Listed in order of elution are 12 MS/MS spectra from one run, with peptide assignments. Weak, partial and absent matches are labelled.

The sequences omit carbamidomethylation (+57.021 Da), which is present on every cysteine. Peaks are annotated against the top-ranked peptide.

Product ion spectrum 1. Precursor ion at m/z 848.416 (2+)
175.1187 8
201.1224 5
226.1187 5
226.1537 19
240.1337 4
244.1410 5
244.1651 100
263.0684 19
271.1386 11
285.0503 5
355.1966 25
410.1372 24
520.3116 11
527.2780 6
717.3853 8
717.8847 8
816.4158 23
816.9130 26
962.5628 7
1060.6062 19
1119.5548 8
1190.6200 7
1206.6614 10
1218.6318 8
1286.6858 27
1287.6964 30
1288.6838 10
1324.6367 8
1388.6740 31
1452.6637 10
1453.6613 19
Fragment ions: {"201.1224": "int. IS", "226.1537": "y2-H2O", "244.1651": "y2", "263.0684": "b2", "410.1372": "b3", "717.3853": "y13^2", "717.8847": "y13^2 13C", "816.4158": "prec-CH4SO^2", "816.9130": "prec-CH4SO^2 13C", "1060.6062": "y10", "1286.6858": "y12", "1287.6964": "y12 13C", "1388.6740": "b13-CH4SO", "1452.6637": "b13"}
Interpretation: M[+15.9949]DFPEPVISVAVEPK, carrying a sodium ion in place of a proton (+21.982 Da) at an undetermined site
P(correct): 40%
Observed mass: 1694.817 Da

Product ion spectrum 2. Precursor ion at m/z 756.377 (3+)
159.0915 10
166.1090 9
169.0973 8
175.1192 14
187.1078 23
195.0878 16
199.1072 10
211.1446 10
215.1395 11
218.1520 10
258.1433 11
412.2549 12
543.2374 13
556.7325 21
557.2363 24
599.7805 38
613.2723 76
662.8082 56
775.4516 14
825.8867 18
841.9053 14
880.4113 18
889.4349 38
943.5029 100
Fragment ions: {"169.0973": "int. PA", "187.1078": "a2", "215.1395": "int. TL", "258.1433": "y2-H2O", "556.7325": "b10^2", "557.2363": "b10^2 13C", "613.2723": "b11^2", "662.8082": "b12^2", "825.8867": "b16^2", "889.4349": "y17^2", "943.5029": "y9"}
Interpretation: DVFKPGSDEVIVPAGTLIDEK + a potassium ion in place of a proton (+37.956 Da) (site open)
P(correct): 40%
Observed mass: 2266.109 Da

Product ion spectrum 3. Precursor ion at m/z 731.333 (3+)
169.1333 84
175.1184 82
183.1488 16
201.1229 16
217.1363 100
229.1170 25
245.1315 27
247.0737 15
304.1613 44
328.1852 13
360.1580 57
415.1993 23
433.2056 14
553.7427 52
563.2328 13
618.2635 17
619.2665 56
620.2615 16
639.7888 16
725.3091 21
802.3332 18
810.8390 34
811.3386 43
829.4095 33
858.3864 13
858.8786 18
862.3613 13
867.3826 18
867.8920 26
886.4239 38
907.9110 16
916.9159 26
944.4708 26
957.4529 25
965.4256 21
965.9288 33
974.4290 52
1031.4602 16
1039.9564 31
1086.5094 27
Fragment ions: {"175.1184": "y1", "217.1363": "a2", "245.1315": "b2", "247.0737": "int. MD", "304.1613": "y2", "328.1852": "int. DVL", "360.1580": "b3", "415.1993": "y7^2", "433.2056": "y3", "619.2665": "y5", "725.3091": "y13^2", "802.3332": "y15-NH3^2", "810.8390": "y15^2", "811.3386": "y15^2 13C", "829.4095": "y7", "858.3864": "y16-H2O^2", "858.8786": "y16-NH3^2", "867.3826": "y16^2", "867.8920": "y16^2 13C", "886.4239": "y8", "907.9110": "y17-H2O^2", "916.9159": "y17^2", "957.4529": "y9", "965.4256": "y18-H2O^2", "965.9288": "y18-NH3^2", "974.4290": "y18^2", "1039.9564": "y19^2", "1086.5094": "y10"}
Interpretation: IMDVLGNPIDEAGPIGEEER with a calcium ion in place of two protons (+37.947 Da) (unlocalised)
P(correct): 90%
Observed mass: 2190.977 Da

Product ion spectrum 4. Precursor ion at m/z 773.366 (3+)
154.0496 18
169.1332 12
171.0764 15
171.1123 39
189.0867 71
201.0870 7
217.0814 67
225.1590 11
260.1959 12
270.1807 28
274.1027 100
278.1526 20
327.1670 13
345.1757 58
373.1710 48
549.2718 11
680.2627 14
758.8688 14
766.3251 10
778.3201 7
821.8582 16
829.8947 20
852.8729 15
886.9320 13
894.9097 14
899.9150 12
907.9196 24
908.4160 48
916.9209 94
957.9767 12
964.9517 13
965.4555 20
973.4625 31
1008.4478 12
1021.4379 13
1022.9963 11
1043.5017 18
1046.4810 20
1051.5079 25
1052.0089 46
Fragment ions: {"189.0867": "a2", "217.0814": "b2", "260.1959": "y2", "270.1807": "int. GVI", "274.1027": "b3", "345.1757": "a4", "373.1710": "b4", "907.9196": "y15-H2O^2", "908.4160": "y15-H2O^2 13C", "916.9209": "y15^2", "964.9517": "y16-NH3^2", "965.4555": "y16-NH3^2 13C", "973.4625": "y16^2", "1022.9963": "y17^2", "1051.5079": "y18^2", "1052.0089": "y18^2 13C"}
Interpretation: SEGVIPVEQFYNEQGELTIK with a calcium ion in place of two protons (+37.947 Da) (unlocalised)
P(correct): 40%
Observed mass: 2317.076 Da

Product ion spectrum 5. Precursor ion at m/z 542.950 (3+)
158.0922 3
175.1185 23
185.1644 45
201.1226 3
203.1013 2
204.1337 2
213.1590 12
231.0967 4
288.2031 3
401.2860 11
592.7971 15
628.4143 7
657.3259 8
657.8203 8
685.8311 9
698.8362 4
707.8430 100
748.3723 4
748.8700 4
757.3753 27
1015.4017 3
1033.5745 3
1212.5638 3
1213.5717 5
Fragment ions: {"158.0922": "y1-NH3", "175.1185": "y1", "185.1644": "a2", "201.1226": "int. VT", "203.1013": "int. TE-CO", "213.1590": "b2", "231.0967": "int. TE", "288.2031": "y2", "401.2860": "y3", "592.7971": "y9^2", "628.4143": "y5", "657.3259": "y10^2", "698.8362": "y11-H2O^2", "707.8430": "y11^2", "748.3723": "y12-H2O^2", "748.8700": "y12-NH3^2", "757.3753": "y12^2", "1033.5745": "y8"}
Interpretation: LVTEEEFENIIIR and a sodium ion in place of a proton (+21.982 Da), position not fixed by the fragments
P(correct): 90%
Observed mass: 1625.828 Da

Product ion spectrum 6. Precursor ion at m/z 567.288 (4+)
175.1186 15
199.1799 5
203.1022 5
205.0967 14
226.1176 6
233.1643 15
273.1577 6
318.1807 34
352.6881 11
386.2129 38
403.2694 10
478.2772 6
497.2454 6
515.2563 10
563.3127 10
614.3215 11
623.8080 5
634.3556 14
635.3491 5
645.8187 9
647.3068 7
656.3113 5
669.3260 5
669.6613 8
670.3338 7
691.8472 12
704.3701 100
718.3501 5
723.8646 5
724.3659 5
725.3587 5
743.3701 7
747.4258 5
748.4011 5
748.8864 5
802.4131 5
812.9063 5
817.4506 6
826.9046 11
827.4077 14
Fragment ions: {"175.1186": "y1", "233.1643": "a2", "386.2129": "y3", "497.2454": "y4-H2O", "515.2563": "y4", "614.3215": "y5", "645.8187": "y11^2"}
Interpretation: IFTEEGVSIPVTVIEVEPNR and a calcium ion in place of two protons (+37.947 Da), position not fixed by the fragments
P(correct): 40%
Observed mass: 2265.123 Da

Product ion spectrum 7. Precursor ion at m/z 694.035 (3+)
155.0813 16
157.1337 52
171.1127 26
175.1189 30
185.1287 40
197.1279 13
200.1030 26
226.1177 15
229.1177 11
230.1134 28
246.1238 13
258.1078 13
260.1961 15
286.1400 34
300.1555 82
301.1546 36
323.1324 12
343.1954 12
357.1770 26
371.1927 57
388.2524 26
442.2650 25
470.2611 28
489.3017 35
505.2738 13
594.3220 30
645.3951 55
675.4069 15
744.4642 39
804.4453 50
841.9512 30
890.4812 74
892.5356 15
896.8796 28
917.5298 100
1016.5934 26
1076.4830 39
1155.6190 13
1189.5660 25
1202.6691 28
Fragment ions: {"200.1030": "b3", "230.1134": "int. GAT", "258.1078": "int. AAD", "260.1961": "y2", "300.1555": "int. PTT", "301.1546": "b4", "357.1770": "int. VAAD", "645.3951": "y6", "744.4642": "y7", "841.9512": "y15^2", "890.4812": "y16^2", "1076.4830": "b11", "1155.6190": "y10", "1189.5660": "b12"}
Interpretation: AGATPPTTLDELFVAADKLK plus a sodium ion in place of a proton (+21.982 Da), site not determined
P(correct): 40%
Observed mass: 2079.083 Da

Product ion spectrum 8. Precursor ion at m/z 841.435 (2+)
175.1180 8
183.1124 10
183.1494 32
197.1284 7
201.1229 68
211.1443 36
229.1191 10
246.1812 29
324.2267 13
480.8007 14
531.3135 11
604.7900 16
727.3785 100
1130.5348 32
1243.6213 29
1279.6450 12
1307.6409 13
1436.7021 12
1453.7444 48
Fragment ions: {"183.1494": "int. PL-CO", "197.1284": "int. VP", "201.1229": "a2", "211.1443": "int. PL", "229.1191": "b2", "246.1812": "y2", "324.2267": "int. PLL", "531.3135": "y5", "727.3785": "y13^2", "1130.5348": "y10", "1243.6213": "y11", "1307.6409": "b12", "1436.7021": "b13", "1453.7444": "y13"}
Interpretation: EVPLLADYLDGVEVK and a sodium ion in place of a proton (+21.982 Da), position not fixed by the fragments
P(correct): 40%
Observed mass: 1680.855 Da

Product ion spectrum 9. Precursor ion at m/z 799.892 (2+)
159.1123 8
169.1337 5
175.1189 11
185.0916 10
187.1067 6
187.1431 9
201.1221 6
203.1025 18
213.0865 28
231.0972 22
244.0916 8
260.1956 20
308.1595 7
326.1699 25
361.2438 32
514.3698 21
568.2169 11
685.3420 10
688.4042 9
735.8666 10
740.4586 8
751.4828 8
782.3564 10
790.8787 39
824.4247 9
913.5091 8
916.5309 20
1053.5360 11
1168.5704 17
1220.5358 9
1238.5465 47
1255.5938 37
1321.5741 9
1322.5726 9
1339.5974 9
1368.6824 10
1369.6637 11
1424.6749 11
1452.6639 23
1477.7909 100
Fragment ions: {"201.1221": "int. IS", "203.1025": "a2", "213.0865": "b2-H2O", "231.0972": "b2", "260.1956": "y2", "326.1699": "b3-H2O", "361.2438": "y3", "790.8787": "prec-H2O^2", "1053.5360": "y9", "1168.5704": "y10", "1220.5358": "b11-H2O", "1238.5465": "b11", "1255.5938": "y11", "1321.5741": "b12-H2O", "1322.5726": "b12-H2O 13C", "1339.5974": "b12", "1368.6824": "y12", "1424.6749": "a13", "1452.6639": "b13"}
Interpretation: ETISDLEEALDTLK + a sodium ion in place of a proton (+21.982 Da) (site open)
P(correct): 90%
Observed mass: 1597.769 Da

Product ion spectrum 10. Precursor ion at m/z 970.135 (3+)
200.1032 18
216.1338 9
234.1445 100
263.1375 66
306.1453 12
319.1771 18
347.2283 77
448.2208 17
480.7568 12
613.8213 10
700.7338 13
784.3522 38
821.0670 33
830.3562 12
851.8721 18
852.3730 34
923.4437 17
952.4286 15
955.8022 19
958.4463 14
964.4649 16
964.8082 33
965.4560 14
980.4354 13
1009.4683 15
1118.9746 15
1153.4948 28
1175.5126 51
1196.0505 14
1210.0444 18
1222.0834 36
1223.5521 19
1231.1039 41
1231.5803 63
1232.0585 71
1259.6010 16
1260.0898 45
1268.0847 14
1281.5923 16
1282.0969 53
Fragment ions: {"200.1032": "b3", "216.1338": "y2-H2O", "234.1445": "y2", "306.1453": "int. GFT", "347.2283": "y3", "448.2208": "b5", "851.8721": "b16^2", "852.3730": "b16^2 13C", "964.4649": "prec-NH3^3", "980.4354": "b19^2", "1175.5126": "b22^2", "1222.0834": "y22-H2O^2", "1223.5521": "b23-NH3^2", "1231.1039": "y22^2", "1232.0585": "b23^2", "1281.5923": "b24^2"}
Interpretation: AAGFTPLAHGSQPWQDGTVFENLVLSK + a calcium ion in place of two protons (+37.947 Da) (site open)
P(correct): 40%
Observed mass: 2907.383 Da

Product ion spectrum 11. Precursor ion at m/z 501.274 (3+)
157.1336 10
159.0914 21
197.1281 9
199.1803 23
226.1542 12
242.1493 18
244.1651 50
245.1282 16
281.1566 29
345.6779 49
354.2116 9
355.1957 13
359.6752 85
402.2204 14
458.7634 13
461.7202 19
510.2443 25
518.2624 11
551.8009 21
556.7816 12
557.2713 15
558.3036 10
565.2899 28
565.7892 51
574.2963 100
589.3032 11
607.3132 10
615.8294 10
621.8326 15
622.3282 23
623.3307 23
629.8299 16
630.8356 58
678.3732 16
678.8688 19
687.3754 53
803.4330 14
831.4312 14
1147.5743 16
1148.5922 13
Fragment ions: {"159.0914": "imm. W", "197.1281": "int. PV", "226.1542": "y2-H2O", "242.1493": "b3", "244.1651": "y2", "354.2116": "y3-H2O", "355.1957": "y3-NH3", "558.3036": "y4", "565.2899": "y9-H2O^2", "565.7892": "y9-NH3^2", "574.2963": "y9^2", "621.8326": "y10-H2O^2", "622.3282": "y10-NH3^2", "630.8356": "y10^2", "678.3732": "y11-H2O^2", "678.8688": "y11-NH3^2", "687.3754": "y11^2", "803.4330": "a8", "831.4312": "b8", "1147.5743": "y9"}
Interpretation: GALLPVELIWQPK plus a calcium ion in place of two protons (+37.947 Da), site not determined
P(correct): 90%
Observed mass: 1500.800 Da

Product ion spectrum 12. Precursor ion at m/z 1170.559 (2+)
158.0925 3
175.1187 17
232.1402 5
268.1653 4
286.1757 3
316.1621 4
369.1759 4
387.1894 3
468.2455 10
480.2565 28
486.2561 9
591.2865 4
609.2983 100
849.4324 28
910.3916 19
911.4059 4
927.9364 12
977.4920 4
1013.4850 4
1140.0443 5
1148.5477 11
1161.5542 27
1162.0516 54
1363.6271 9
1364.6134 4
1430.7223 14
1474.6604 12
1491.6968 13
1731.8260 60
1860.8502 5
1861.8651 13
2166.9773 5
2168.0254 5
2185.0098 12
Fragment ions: {"158.0925": "y1-NH3", "175.1187": "y1", "232.1402": "y2", "268.1653": "b3-H2O", "286.1757": "b3", "316.1621": "y3-NH3", "387.1894": "int. SVAE", "468.2455": "b5-H2O", "480.2565": "y4", "486.2561": "b5", "591.2865": "y5-H2O", "609.2983": "y5", "849.4324": "b8", "927.9364": "y15^2", "977.4920": "b9", "1161.5542": "prec-H2O^2", "1162.0516": "prec-NH3^2", "1363.6271": "y11", "1430.7223": "b13", "1474.6604": "y12-NH3", "1491.6968": "y12", "1731.8260": "b15", "1860.8502": "b16"}
Interpretation: VSVAEVIEQPLNEWDEFTGR, carrying a sodium ion in place of a proton (+21.982 Da) at an undetermined site
P(correct): 40%
Observed mass: 2339.103 Da

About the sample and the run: Source organism: Pseudomonas aeruginosa PAO1. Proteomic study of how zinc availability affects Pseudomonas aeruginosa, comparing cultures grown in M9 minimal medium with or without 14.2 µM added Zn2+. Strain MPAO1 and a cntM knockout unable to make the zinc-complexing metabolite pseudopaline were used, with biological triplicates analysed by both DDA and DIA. Experimental condition: material: cells; medium: M9 minimal medium; time: 16 h (mid-log phase). Enzymatic digestion was performed using trypsin. Recorded on Q Exactive.